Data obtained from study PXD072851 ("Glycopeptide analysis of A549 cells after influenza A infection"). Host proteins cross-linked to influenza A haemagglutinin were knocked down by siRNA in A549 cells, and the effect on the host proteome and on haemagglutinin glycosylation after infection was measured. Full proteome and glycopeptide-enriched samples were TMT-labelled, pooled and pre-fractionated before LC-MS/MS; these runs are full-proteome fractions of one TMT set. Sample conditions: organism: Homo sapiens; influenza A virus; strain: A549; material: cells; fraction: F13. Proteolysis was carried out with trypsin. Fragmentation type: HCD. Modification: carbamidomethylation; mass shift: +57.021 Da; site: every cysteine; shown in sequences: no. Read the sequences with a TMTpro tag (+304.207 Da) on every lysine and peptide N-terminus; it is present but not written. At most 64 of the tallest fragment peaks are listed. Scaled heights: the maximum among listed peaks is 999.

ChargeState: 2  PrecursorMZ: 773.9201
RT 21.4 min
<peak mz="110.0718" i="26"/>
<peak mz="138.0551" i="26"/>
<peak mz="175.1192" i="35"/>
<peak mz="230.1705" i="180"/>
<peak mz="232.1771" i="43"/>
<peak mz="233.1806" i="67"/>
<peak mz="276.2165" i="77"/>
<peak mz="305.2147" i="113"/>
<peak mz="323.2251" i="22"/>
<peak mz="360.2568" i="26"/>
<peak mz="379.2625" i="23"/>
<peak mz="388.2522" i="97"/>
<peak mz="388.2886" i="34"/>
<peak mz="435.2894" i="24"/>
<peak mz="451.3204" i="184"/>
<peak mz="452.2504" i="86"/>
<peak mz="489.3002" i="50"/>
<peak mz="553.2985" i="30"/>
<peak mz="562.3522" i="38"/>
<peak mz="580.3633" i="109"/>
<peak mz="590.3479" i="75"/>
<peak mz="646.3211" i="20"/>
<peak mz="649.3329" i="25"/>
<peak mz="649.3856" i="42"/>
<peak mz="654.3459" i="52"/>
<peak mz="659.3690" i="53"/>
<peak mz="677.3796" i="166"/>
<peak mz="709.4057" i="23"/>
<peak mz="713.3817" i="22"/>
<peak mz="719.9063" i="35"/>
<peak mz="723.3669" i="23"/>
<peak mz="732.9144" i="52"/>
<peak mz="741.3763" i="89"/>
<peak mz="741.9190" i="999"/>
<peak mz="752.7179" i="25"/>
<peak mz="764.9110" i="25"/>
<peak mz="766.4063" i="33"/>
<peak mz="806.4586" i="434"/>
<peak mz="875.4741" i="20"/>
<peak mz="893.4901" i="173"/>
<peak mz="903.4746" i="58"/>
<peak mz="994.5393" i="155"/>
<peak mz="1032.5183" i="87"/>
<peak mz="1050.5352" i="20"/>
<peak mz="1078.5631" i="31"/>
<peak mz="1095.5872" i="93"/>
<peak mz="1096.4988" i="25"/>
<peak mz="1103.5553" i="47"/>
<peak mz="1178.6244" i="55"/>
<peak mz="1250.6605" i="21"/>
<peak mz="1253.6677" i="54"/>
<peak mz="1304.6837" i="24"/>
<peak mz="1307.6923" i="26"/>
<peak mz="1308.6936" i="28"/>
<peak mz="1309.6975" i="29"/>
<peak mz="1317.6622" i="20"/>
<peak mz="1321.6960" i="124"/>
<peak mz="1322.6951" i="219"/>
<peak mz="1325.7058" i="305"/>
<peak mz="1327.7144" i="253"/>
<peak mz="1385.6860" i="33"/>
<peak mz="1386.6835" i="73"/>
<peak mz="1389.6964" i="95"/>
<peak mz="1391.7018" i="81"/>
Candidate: M[Oxidation]TTSPEEK
Probability: 99%
Chemical formula: C53[13C]14H113N11[15N]4O23S
Monoisotopic mass: 1545.8206 Da
Mass error: +3.3 ppm
Matched intensity: 56%
Cleavages seen: 7 of 7
Protein match: GMP synthase [glutamine-hydrolyzing] (GMPS, P49915)
Specificity: one end was not made by the enzyme
Peak labels: intact tag = 305.2147; y1 = 451.3204; b1 = 452.2504; b2-CH4SO = 489.3002; b2 = 553.2985; y2-H2O = 562.3522; y2 = 580.3633; b3-CH4SO = 590.3479; b3 = 654.3459; b4-CH4SO = 677.3796; y3 = 709.4057; a4 = 713.3817; b4-H2O = 723.3669; b4 = 741.3763; prec-CH4SO²⁺ = 741.9190; prec-H2O²⁺ = 764.9110; y4 = 806.4586; y5-H2O = 875.4741; y5 = 893.4901; b6-CH4SO = 903.4746; y6 = 994.5393; b7-CH4SO = 1032.5183; y7-NH3 = 1078.5631; y7 = 1095.5872